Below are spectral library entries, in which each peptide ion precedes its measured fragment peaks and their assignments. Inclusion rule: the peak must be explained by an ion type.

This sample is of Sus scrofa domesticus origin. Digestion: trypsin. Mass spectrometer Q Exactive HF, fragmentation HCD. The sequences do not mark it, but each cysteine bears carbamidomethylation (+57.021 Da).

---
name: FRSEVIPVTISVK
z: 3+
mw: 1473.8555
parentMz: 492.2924
mz: [120.081,129.102,130.086,147.112,169.134,197.128,201.123,215.139,280.166,287.151,298.176,333.213,372.237,446.298,520.251,547.342,591.321,619.318,646.411,704.409,732.403,743.465]
h: [50.1,31.5,18.1,25.7,21.1,17.3,7.8,8.6,12.8,7.5,21.2,17.4,22.2,9.2,80.3,40.5,27.8,100.0,18.6,18.9,23.9,58.1]
annotation: ["immonium F","y1-H2O","y1-NH3","y1","int PV-CO","int PV","int VT","y4-NH3^2","int PVT-H2O","b2-NH3","int PVT","y3","y7^2","y4","b4","y5","a5","b5","y6","a6","b6","y7"]
Confidence: 0.99